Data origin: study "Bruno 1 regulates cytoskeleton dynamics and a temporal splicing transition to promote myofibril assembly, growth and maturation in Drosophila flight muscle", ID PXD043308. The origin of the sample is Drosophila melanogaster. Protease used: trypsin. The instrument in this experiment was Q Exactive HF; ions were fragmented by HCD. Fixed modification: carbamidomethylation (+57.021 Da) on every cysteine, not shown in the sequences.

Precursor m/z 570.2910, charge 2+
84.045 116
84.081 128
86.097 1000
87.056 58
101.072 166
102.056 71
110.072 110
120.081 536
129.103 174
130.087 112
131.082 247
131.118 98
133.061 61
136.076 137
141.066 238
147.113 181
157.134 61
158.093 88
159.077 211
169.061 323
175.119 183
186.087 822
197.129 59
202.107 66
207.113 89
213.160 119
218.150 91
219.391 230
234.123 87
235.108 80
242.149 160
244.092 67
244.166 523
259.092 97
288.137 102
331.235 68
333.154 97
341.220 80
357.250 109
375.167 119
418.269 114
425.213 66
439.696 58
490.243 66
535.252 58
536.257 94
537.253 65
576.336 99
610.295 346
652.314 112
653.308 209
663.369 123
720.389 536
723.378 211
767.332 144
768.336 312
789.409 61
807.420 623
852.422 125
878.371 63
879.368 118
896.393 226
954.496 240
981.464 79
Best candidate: ANFSGSSASLAK
Posterior probability: 99%
Molecular formula: C48H78N14O18; Backbone bonds with an ion: 9 of 11; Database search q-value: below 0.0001; From protein: Large ribosomal subunit protein mL39 (mRpL39, Q9VUJ0); Location: 25-36; Species: Drosophila melanogaster; Order taken from the database: A1-N2, S7-A8
Ions assigned: {"86.097": "immonium L/I", "186.087": "b2", "807.420": "y9", "120.081": "immonium F", "720.389": "y8", "169.061": "b2-NH3", "131.082": "int SA-CO", "954.496": "y10", "141.066": "int SA-H2O", "159.077": "int SA", "147.113": "y1", "129.103": "y1-H2O", "84.081": "immonium K-NH3", "663.369": "y7", "418.269": "y4", "130.087": "y1-NH3", "576.336": "y6", "333.154": "b3", "218.150": "y2", "207.113": "int FS-CO", "158.093": "a2", "235.108": "int FS", "331.235": "y3", "789.409": "y9-H2O", "87.056": "immonium N"}